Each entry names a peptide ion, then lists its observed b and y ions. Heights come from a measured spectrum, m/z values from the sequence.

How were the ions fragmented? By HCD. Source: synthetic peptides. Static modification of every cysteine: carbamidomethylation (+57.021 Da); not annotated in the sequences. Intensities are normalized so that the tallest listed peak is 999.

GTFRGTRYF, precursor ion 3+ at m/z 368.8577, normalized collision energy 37
> [400.214, 999] (y6++)
> [473.748, 814] (y7++)
> [166.086, 451] (y1+)
> [643.320, 445] (y5+)
> [159.076, 128] (b2+)
> [462.246, 73] (b4+)
> [485.251, 71] (y3+)
> [329.150, 58] (y2+)
> [586.298, 46] (y4+)
> [524.272, 24] (y8++)
> [388.712, 23] (b7++)

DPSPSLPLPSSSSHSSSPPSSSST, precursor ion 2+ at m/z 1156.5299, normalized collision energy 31
> [662.299, 999] (y7+)
> [1715.772, 573] (y18+)
> [1505.635, 465] (y16+)
> [597.288, 329] (b6+)
> [300.119, 204] (b3+)
> [1006.974, 163] (y21++)
> [807.425, 140] (b8+)
> [213.087, 119] (b2+)
> [565.246, 118] (y6+)
> [484.204, 111] (b5+)
> [1650.761, 93] (b17+)
> [753.321, 76] (y16++)
> [749.331, 74] (y8+)
> [1060.454, 66] (y11+)
> [858.390, 59] (y18++)
> [397.172, 47] (b4+)
> [1234.518, 42] (y13+)
> [923.395, 40] (y10+)
> [694.341, 35] (b7+)
> [1321.550, 35] (y14+)
> [1618.719, 34] (y17+)
> [1408.582, 31] (y15+)
> [914.932, 29] (y19++)
> [1050.490, 28] (y22++)
> [1563.729, 28] (b16+)
> [1009.969, 23] (b21++)

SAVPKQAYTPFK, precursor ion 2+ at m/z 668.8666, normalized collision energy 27
> [540.298, 999] (y9++)
> [1079.588, 512] (y9+)
> [391.234, 180] (y3+)
> [589.832, 157] (y10++)
> [854.441, 129] (y7+)
> [258.145, 121] (b3+)
> [159.076, 120] (b2+)
> [147.113, 69] (y1+)
> [726.382, 61] (y6+)
> [946.499, 61] (b9+)
> [492.282, 59] (y4+)
> [491.771, 44] (y8++)
> [982.536, 44] (y8+)
> [655.345, 32] (y5+)
> [1190.620, 25] (b11+)
> [294.181, 16] (y2+)
> [611.351, 15] (b6+)
> [1178.657, 15] (y10+)
> [625.351, 14] (y11++)
> [845.452, 14] (b8+)
> [682.388, 13] (b7+)
> [355.198, 6] (b4+)
> [473.753, 4] (b9++)

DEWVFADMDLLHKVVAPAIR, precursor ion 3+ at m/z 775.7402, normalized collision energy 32
> [898.498, 999] (y16++)
> [431.156, 385] (b3+)
> [725.467, 356] (y7+)
> [948.032, 308] (y17++)
> [853.562, 298] (y8+)
> [990.621, 246] (y9+)
> [731.932, 244] (y13++)
> [175.119, 217] (y1+)
> [626.398, 205] (y6+)
> [824.964, 200] (y15++)
> [245.077, 198] (b2+)
> [789.445, 174] (y14++)
> [527.330, 165] (y5+)
> [456.293, 138] (y4+)
> [1041.072, 115] (y18++)
> [495.814, 112] (y9++)